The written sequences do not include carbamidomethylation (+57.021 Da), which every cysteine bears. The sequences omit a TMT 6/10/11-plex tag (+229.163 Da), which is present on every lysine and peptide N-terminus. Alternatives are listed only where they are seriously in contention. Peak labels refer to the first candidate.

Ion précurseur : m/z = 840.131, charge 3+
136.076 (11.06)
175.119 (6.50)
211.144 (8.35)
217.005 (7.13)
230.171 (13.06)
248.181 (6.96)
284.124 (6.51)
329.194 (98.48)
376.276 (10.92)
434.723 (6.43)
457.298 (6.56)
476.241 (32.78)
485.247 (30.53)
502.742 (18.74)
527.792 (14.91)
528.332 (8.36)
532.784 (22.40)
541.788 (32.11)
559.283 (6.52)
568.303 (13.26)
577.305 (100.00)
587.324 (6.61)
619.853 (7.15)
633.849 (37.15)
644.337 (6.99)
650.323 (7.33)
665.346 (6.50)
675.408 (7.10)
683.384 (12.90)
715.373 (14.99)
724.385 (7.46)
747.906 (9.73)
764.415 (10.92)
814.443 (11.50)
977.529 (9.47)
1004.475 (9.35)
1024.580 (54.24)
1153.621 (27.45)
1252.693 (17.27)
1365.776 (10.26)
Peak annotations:
175.119  y1 +R
329.194  y3 +PG
644.337  y6 +SLD
715.373  y7 +A
814.443  y8 +V
1024.580  y10 +PL
1252.693  y12 +VE
587.324  b3 +EVE
724.385  b4 +H
434.723  b6 2+ +SG
485.247  b7 2+ +T
541.788  b8 2+ +L
577.305  b9 2+ +A
633.849  b10 2+ +L
683.384  b11 2+ +V
747.906  b12 2+ +E
476.241  b7-H2O 2+
532.784  b8-H2O 2+
568.303  b9-H2O 2+
211.144  internal-PL
230.171  intact tag
Interpretation: EVEHSGTLALVEPLVASLDPGR
Chance of being right: 99%
Could also be: none
PTMs: only the fixed ones; Elemental formula: C108[13C]4H185N28[15N]O36; Backbone bonds with an ion: 14 of 21; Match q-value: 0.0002; Protein: NAD(+) hydrolase SARM1 (Sarm1, D3ZUM2); Protein's organism: Rattus norvegicus; Measured neutral mass: 2517.371 Da; Order not fixed by the main ion series: E1-E3, S5-G6, P13-L14, S17-D19, P20-G21

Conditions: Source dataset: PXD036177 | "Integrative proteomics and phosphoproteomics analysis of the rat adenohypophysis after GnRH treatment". Derived from Rattus norvegicus. The sample: material: adenohypophysis; multiplexed conditions: negative control and GnRH (gonadorelin) treated. Protease used: trypsin. Run on Q Exactive HF, fragmented with HCD.